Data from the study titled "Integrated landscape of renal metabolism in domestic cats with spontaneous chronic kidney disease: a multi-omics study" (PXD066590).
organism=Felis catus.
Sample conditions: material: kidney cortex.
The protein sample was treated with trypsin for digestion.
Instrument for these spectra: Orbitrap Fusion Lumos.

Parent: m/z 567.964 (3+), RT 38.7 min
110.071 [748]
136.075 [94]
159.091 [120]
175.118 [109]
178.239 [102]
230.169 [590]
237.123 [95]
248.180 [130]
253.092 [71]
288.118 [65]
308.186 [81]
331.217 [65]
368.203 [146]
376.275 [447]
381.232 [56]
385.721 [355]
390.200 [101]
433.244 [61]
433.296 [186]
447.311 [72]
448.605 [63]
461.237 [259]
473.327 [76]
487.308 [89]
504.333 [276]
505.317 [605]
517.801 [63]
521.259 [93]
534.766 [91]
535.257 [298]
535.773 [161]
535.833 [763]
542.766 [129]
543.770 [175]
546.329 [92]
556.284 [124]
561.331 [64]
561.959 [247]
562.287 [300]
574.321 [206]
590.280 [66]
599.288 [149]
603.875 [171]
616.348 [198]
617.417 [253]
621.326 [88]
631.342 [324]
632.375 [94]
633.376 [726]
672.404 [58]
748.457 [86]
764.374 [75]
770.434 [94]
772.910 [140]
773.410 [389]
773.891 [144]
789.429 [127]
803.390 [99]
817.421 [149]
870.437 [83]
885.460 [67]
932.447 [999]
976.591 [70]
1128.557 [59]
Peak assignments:
m/z 110.071: Imm-H
m/z 159.091: Imm-W
m/z 230.169: cleaved tag
m/z 253.092: internal-DH
m/z 308.186: y3-H2O^2+
m/z 376.275: y1
m/z 385.721: y4^2+
m/z 390.200: b1
m/z 433.244: a2
m/z 461.237: b2
m/z 487.308: y2-H2O
m/z 505.317: y2
m/z 535.257: b7^2+
m/z 546.329: a3
m/z 561.959: precursor-H2O^3+
m/z 562.287: precursor-NH3^3+
m/z 574.321: b3
m/z 590.280: b8-H2O^2+
m/z 599.288: b8^2+
m/z 616.348: y3-NH3
m/z 621.326: y8^2+
m/z 631.342: b4
m/z 633.376: y3
m/z 770.434: y4
m/z 789.429: a5
m/z 817.421: b5
m/z 885.460: y5
m/z 932.447: b6
m/z 1128.557: y7
Best match: [TMT6plex]-C[Carbamidomethyl]ALGWDHQEK[TMT6plex]
Est. probability: 99%
Elemental formula: C69[13C]8H118N18[15N]2O21S | Intensity explained: 61% | Backbone bonds with an ion: 9 of 9 | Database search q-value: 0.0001 | Protein match: SH3 domain-containing protein (CTTN, A0ABI8AHJ4) | Precursor neutral mass: 1700.870 Da